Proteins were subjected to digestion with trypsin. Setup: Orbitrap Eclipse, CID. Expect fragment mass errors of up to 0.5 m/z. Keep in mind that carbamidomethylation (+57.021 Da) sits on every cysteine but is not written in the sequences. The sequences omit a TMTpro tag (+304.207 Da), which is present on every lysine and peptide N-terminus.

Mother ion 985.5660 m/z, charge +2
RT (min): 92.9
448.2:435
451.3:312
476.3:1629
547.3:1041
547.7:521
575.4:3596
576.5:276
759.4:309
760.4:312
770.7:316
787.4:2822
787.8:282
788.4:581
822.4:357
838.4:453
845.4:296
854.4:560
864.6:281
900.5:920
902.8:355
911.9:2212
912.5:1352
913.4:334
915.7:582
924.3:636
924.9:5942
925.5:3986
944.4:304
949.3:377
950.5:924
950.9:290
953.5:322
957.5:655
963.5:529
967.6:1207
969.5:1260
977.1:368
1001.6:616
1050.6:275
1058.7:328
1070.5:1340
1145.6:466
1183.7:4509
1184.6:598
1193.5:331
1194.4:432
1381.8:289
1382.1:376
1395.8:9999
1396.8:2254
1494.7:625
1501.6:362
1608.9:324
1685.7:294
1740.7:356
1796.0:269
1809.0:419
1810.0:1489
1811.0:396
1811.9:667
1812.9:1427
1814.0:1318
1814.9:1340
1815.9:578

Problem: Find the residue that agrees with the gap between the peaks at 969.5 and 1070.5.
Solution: The distance between the peaks is 101.0, which fits the residue mass of threonine (T), 101.0.

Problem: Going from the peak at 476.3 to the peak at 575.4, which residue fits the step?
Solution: The distance between the peaks is 99.1, which fits the residue mass of valine (V), 99.1.

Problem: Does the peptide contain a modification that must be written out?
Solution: No, nothing to report.

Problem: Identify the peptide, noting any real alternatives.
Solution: GNVPDITGPLITELAR
Assignment confidence: 99%
Not ruled out: none

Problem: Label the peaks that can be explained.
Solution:
- a2, 448.2
- b2, 476.3
- a3, 547.3
- b3, 575.4
- b3 isotope, 576.5
- a5, 759.4
- b5, 787.4
- b6, 900.5
- y8, 912.5
- y8 isotope, 913.4
- y9, 969.5
- b7, 1001.6
- b8, 1058.7
- y10, 1070.5
- y11, 1183.7
- y11 isotope, 1184.6
- b11, 1381.8
- y13, 1395.8
- y13 isotope, 1396.8
- y14, 1494.7
- y15, 1608.9
- b15, 1796.0

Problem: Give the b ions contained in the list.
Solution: b2, b3, b5, b6, b7, b8, b11 and b15.

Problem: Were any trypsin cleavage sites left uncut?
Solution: Count: 0.

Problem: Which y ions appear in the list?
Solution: y8, y9, y10, y11, y13, y14 and y15.

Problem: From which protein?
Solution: Glucokinase (KY5_6629, A0A291QJF0), residues 244 to 259.